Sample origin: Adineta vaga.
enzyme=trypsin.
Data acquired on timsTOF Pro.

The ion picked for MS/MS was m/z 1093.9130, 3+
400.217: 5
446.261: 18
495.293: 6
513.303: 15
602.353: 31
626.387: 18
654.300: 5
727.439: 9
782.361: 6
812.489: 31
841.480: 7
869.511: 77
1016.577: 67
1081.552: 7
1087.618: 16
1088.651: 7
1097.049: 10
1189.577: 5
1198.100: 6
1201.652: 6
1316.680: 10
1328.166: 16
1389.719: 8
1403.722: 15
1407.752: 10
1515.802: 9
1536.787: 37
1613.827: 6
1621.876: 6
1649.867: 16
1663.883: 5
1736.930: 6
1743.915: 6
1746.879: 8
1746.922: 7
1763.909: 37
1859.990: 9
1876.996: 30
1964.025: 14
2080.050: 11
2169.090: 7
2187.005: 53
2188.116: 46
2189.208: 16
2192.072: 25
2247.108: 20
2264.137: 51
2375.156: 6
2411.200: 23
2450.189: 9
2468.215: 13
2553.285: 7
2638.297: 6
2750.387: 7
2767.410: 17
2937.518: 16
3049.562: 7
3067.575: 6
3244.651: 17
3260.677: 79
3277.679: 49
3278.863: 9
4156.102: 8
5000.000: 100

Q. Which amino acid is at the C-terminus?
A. Lysine (K).

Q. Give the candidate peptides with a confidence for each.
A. LTQGLITNGC[+57.0215]HIVEINLSDNAFGPIGVEGLK
Assignment confidence: confident, 99%
Close rivals: none in contention

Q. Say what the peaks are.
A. 400.22: b4, 446.26: y4, 495.29: b5-H2O, 513.30: b5, 602.35: y6, 626.39: b6, 727.44: b7, 812.49: y8, 841.48: b8, 869.51: y9, 1016.58: y10, 1087.62: y11, 1097.05: b20++, 1201.65: y12, 1316.68: y13, 1389.72: b13-H2O, 1403.72: y14, 1407.75: b13, 1536.79: b14, 1613.83: y16-NH3, 1621.88: a15, 1649.87: b15, 1743.92: y17, 1746.88: b16-NH3, 1763.91: b16, 1877.00: b17, 1964.03: b18, 2247.11: b21-NH3, 2264.14: b21, 2411.20: b22, 2468.22: b23, 2553.29: y24, 2750.39: y26-NH3, 2767.41: y26, 2937.52: y28

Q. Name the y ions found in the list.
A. y4, y6, y8, y9, y10, y11, y12, y13, y14, y17, y24, y26 and y28.

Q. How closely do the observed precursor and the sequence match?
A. The expected m/z is 1093.9062, making the error +6.2 ppm.

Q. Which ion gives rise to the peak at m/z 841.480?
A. The ion b8 gives the peak at m/z 841.480; it corresponds to the first 8 residues (LTQGLITN), charge 1+.

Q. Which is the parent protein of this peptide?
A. Translation initiation factor 3 N-terminal domain-containing protein (XAT740_LOCUS25735, A0A814ZDN0, Adineta ricciae), residues 96 to 126 (other genes whose proteins hold it: 2).